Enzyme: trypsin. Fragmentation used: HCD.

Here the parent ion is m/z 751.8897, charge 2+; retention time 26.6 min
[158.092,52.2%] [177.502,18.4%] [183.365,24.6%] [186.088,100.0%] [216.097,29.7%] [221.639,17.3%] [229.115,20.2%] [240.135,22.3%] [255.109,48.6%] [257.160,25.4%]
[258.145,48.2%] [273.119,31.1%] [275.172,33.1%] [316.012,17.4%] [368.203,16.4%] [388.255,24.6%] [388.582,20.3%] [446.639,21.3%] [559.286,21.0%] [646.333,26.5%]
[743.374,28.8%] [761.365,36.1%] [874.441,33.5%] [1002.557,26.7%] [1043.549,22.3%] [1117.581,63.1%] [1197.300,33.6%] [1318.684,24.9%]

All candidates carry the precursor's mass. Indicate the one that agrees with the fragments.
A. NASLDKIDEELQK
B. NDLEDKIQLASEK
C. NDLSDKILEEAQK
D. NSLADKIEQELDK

Answer: A (NASLDKIDEELQK). Matching b and y ions: 10 for A, 0 for B, 1 for C and 5 for D.

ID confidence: 99%
Matched peaks:
- y2 +QK, 275.172
- y3 +L, 388.255
- y5 +EE, 646.333
- y6 +D, 761.365
- y7 +I, 874.441
- y8 +K, 1002.557
- y9 +D, 1117.581
- y9++, 559.286
- b2 +NA, 186.088
- b3 +S, 273.119
- y2-H2O, 257.160
- y2-NH3, 258.145
- b3-H2O, 255.109
- a2, 158.092
- prec-NH3++, 743.374